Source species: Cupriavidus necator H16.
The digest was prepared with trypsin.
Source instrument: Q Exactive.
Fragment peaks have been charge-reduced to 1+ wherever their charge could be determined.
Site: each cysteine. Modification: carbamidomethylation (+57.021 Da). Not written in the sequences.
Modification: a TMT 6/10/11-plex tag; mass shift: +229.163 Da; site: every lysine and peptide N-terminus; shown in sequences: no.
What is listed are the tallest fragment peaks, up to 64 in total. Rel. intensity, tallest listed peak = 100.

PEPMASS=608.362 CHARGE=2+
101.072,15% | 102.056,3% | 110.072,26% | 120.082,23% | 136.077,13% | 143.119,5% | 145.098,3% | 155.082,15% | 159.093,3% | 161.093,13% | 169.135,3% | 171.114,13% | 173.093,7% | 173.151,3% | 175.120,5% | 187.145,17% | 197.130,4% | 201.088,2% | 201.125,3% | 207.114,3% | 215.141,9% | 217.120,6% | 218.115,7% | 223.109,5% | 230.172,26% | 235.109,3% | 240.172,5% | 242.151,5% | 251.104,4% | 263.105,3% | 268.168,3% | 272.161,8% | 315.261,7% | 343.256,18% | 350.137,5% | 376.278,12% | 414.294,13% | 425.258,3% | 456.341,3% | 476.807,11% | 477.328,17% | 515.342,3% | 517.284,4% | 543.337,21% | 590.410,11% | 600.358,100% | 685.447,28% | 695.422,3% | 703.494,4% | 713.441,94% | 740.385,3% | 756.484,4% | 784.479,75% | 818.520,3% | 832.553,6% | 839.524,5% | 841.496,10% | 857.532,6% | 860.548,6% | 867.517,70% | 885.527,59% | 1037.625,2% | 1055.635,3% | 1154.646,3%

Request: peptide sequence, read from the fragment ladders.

The precursor ion at m/z 608.362 carries charge 2+, so its neutral mass is 1214.709 Da.

Reading from the N-terminal end, the b series starts at a proton (1.007):
b1 343.256: +342.249 = L/I with the terminal +229.16
b2 414.294: +71.038 = A
b3 543.337: +129.043 = E
b4 600.358: +57.021 = G
b5 713.441: +113.083 = L/I
b6 784.479: +71.038 = A
b7 885.527: +101.048 = T
b9 1055.635: +170.108 = a gap, perhaps A + V, or G + L/I
Final b -> MH+ less water: 142.07 = tentatively A + A

Reading, N- to C-terminus: LAEGLAT[gap 170.108][gap 142.07] (unresolved stretches are given as masses). L stands for leucine or isoleucine, which have the same mass.

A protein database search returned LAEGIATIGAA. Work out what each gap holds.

IG accounts for the 170.108 gap (calc. 170.106).
AA accounts for the 142.07 gap (calc. 142.074).
The whole peptide comes to 1214.707 Da, against 1214.709 measured.

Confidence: firm
Identified fragments:
y2	161.093
y3	218.115
b1	343.256
b2	414.294
b3	543.337
b4	600.358
b5	713.441
b6	784.479
b7	885.527
b9	1055.635
b7-H2O	867.517
b9-H2O	1037.625
a1	315.261
a3	515.342
a5	685.447
a6	756.484
a7	857.532
int(GI-CO)	143.119
int(AT-CO)	145.098
int(AT-H2O)	155.082
int(GI)	171.114
int(AT)	173.093
int(TI-CO)	187.145
int(TI-H2O)	197.130
int(AE)	201.088
int(TI)	215.141
int(GIA)	242.151
int(TIG)	272.161
Imm-E	102.056
intact tag	230.172